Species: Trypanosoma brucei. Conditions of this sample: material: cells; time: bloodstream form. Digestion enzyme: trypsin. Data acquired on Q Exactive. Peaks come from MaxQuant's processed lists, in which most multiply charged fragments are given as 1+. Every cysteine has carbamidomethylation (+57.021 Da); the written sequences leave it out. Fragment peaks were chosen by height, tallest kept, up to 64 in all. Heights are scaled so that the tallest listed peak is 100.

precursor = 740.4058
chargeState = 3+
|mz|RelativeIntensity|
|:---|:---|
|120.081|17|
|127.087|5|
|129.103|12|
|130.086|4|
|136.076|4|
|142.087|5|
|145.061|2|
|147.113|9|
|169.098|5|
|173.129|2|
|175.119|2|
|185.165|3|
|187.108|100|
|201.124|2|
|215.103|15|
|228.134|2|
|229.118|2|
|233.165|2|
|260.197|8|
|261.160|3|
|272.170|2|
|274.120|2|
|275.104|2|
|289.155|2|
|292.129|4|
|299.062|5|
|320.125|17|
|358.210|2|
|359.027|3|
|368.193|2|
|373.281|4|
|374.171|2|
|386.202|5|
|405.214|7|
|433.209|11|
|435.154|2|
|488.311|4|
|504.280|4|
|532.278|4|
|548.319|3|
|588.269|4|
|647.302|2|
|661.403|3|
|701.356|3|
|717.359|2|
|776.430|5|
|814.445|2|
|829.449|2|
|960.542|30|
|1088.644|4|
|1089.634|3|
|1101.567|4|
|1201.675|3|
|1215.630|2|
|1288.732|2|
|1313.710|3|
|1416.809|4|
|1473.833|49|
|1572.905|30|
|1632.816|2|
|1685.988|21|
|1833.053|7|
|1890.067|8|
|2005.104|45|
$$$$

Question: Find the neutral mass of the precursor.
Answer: Evaluating 3 × (m/z − 1.00728) gives 2218.196 Da.

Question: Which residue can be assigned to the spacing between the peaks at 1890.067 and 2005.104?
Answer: Spacing 115.037 -> asparagine (N) with deamidation, residue mass 115.027.

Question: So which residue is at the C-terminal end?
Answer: That is lysine (K).

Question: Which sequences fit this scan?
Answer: DVN(deam)GFLVGGASLKPEFVDIIK (confidence 95%)

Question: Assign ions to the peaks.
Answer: {"y1": 147.113, "y2": 260.197, "y3": 373.281, "y4": 488.311, "y8": 960.542, "y9": 1088.644, "y13": 1416.809, "y14": 1473.833, "y15": 1572.905, "y16": 1685.988, "y17": 1833.053, "y18": 1890.067, "y19": 2005.104, "b2": 215.103, "b6": 647.302, "b16": 1632.816, "y1-H2O": 129.103, "y1-NH3": 130.086, "a2": 187.108, "int(SL-CO)": 173.129, "int(SL)": 201.124, "int(DI)": 229.118, "int(FL-CO)": 233.165, "int(FL)": 261.160, "int(N(deam)GF)": 320.125, "int(PEF)": 374.171, "int(N(deam)GFL)": 433.209, "int(PEFVD)": 588.269, "int(PEFVDI)": 701.356, "immonium F": 120.081}